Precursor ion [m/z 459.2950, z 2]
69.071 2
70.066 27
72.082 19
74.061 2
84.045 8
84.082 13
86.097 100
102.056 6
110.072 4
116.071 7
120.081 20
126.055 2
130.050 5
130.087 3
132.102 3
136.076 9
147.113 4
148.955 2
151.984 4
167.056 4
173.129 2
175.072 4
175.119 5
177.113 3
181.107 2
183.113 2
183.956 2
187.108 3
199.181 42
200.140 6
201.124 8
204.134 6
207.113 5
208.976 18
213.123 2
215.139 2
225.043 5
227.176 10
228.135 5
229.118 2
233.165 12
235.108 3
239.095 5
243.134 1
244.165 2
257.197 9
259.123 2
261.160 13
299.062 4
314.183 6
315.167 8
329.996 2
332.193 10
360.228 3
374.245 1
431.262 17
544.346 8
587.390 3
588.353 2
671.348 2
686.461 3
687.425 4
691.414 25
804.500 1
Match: LIFIVQGK, probability 0.99
Modified residues: none; Elemental formula: C45H76N10O10; Bond coverage: 7 of 7; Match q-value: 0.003; Neutral mass: 916.575 Da; Peptide ends: one end was not made by the enzyme; Residues the ladder does not order: none
Interpreted peaks: 72.082 imm(V), 84.045 imm(Q-NH3), 84.082 imm(K-NH3), 86.097 imm(L/I), 120.081 imm(F), 130.087 y_1-NH3+, 147.113 y_1+, 187.108 y_2-NH3+, 199.181 a_2+, 200.140 VQ-CO internal, 204.134 y_2+, 227.176 b_2+, 228.135 VQ internal, 233.165 IF-CO internal, 261.160 IF internal, 314.183 y_3-H2O+, 315.167 y_3-NH3+, 332.193 y_3+, 360.228 FIV internal, 374.245 b_3+, 431.262 y_4+, 544.346 y_5+, 691.414 y_6+, 804.500 y_7+

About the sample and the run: For digestion, trypsin was used. Which instrument? Q Exactive.